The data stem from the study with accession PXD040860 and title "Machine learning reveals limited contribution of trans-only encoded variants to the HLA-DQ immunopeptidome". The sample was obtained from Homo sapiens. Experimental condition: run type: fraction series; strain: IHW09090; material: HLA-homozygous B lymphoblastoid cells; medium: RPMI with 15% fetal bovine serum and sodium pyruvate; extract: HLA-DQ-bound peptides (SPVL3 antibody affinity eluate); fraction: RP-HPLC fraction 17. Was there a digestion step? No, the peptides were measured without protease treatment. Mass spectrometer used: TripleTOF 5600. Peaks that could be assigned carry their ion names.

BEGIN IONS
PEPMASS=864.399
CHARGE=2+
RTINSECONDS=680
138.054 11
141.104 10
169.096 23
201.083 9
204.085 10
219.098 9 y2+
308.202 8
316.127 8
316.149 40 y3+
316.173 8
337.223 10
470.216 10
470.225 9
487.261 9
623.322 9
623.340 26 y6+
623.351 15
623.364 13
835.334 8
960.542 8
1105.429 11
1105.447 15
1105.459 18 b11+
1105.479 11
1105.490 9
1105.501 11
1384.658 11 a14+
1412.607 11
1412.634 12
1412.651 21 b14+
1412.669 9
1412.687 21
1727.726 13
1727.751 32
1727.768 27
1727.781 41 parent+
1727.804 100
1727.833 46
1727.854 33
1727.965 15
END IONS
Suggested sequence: [Gln->pyro-Glu]-QPAEDSDHGGKPPLPAE
Probability correct: 60%
Neutral mass: 1726.783 Da